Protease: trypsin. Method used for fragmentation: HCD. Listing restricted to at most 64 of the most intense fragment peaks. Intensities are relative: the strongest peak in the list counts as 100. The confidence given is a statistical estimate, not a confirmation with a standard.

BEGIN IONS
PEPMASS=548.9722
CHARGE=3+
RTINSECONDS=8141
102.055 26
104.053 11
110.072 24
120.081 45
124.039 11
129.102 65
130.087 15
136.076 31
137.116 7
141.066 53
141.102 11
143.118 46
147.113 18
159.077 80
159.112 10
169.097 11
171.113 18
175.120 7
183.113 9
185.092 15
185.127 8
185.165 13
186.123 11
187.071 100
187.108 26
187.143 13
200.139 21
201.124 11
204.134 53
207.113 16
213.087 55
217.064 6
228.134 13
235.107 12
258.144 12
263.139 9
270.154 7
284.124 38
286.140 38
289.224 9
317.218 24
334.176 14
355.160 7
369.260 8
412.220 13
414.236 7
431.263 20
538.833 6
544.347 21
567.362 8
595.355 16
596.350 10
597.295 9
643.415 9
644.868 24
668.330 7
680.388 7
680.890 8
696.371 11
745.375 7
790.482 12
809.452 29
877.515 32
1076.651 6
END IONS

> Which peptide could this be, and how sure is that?
GEVAPDAKSFVLNLGK [almost certain]

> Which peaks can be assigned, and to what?
102.055 → E immonium
120.081 → F immonium
129.102 → y1-H2O
130.087 → y1-NH3
141.102 → int. AP-CO
143.118 → int. VA-CO
147.113 → y1
159.077 → a2
159.112 → y3(2+)
169.097 → int. AP
171.113 → int. VA
185.092 → int. PD-CO
186.123 → y2-H2O
187.071 → b2
187.108 → y2-NH3
200.139 → int. AK
204.134 → y2
207.113 → int. SF-CO
213.087 → int. PD
228.134 → int. LN
235.107 → int. SF
258.144 → a3
284.124 → int. APD
286.140 → b3
317.218 → y3
334.176 → int. SFV
355.160 → int. APDA
412.220 → int. PDAK
414.236 → y4-NH3
431.263 → y4
538.833 → y10(2+)
544.347 → y5
643.415 → y6
644.868 → y12(2+)
680.388 → y13(2+)
680.890 → y13(2+)+i
790.482 → y7
877.515 → y8
1076.651 → y10

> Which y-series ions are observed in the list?
y1, y2, y3, y4, y5, y6, y7, y8, y10, y12 and y13.

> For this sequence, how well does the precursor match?
Taking 548.9700 as the calculated m/z, the error equals +3.9 ppm.

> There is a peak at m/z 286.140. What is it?
m/z 286.140 corresponds to b3, i.e. the first 3 residues (GEV), charge 1+.